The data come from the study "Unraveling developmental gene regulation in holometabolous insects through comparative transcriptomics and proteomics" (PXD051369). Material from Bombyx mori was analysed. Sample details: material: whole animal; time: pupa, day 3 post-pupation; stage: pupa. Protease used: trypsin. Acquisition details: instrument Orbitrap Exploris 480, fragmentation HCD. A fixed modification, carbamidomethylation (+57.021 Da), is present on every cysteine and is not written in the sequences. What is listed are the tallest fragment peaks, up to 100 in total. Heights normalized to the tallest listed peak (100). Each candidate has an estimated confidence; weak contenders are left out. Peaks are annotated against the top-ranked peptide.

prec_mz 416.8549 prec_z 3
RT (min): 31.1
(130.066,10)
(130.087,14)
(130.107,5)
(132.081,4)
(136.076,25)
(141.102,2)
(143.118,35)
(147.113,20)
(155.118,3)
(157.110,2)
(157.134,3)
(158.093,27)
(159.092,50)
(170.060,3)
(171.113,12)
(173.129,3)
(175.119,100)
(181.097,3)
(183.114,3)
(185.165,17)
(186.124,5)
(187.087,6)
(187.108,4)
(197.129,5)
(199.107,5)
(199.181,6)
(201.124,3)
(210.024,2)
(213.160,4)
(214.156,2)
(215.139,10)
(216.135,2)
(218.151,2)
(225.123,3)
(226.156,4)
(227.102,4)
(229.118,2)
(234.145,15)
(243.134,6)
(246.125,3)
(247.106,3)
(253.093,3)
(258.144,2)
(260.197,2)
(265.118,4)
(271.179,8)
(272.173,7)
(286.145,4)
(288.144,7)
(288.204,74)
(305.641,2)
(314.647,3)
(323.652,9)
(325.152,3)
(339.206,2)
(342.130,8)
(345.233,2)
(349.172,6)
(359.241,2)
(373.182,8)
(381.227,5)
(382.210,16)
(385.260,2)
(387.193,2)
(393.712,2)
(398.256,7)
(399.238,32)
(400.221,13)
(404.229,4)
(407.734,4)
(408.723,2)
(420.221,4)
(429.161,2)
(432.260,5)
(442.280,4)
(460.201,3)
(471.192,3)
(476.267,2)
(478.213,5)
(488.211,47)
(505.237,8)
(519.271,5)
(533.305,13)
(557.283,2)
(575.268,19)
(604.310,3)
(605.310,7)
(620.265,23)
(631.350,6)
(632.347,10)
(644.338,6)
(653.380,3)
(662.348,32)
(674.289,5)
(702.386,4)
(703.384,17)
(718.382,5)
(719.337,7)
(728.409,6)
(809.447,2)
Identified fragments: 130.087 -> y(1)-NH3; 147.113 -> y(1); 159.092 -> imm. W; 216.135 -> y(2)-H2O; 234.145 -> y(2); 342.130 -> internal PED; 349.172 -> y(3); 373.182 -> b(3); 429.161 -> internal PEDS; 460.201 -> y(4)-H2O; 478.213 -> y(4); 488.211 -> b(4); 575.268 -> y(5); 674.289 -> b(5)
Matches: {"RSEDWPEDSK": "99%"}
Theoretical neutral mass: 1247.5418 Da; Precursor error: +0.8 ppm; Matched intensity: 22%; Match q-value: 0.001; Organism: Bombyx mori; Stretches of unproven order: R1-E3